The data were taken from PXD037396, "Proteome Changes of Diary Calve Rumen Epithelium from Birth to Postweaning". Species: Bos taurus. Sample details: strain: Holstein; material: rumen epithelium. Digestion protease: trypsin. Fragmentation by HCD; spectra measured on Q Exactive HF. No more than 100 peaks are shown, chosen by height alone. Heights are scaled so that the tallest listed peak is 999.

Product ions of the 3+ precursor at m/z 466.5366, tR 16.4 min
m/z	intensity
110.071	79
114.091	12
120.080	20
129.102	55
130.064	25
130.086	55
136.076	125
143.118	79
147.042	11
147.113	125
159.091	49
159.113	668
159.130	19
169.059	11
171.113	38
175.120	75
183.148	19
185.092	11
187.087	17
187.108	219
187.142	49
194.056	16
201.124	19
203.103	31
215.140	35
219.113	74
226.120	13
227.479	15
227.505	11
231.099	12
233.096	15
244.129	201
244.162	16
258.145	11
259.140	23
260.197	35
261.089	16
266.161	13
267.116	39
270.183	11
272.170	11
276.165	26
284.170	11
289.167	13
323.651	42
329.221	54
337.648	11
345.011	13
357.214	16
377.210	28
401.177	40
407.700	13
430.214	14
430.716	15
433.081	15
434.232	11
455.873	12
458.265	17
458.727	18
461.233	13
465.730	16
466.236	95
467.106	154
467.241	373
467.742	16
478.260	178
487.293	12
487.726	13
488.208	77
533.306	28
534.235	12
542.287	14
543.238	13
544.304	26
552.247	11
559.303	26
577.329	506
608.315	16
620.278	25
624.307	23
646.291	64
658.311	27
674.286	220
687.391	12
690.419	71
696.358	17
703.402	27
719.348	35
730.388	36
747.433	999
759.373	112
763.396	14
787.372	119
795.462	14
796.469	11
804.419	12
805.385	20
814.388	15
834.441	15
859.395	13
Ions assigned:
147.113 → y1
284.170 → y2
559.303 → y4
696.358 → y5
430.214 → y6^2+
487.726 → y7^2+
552.247 → y8^2+
129.102 → y1-H2O
130.086 → y1-NH3
266.161 → y2-H2O
543.238 → y8-H2O^2+
267.116 → a2
110.071 → Imm-H
120.080 → Imm-F
136.076 → Imm-Y
430.716 → y6^2+ isotope
Putative IDs: {"YMEDYHQFHK": "strong"}
Mods: none | Formula: C64H84N16O18S | Calculated mass: 1396.5870 Da | Precursor error: +0.7 ppm | Matched intensity: 10% | Protein's organism: Bos taurus | Measured neutral mass: 1396.588 Da | Order taken from the database: Y1-M2, Q7-F8
Looks chimeric with: SVGIVTTTR (2+), giving y1 175.120, b2 187.108, b3 244.129, y2 276.165, b4 357.214, y4 478.260, y5 577.329, y7 747.433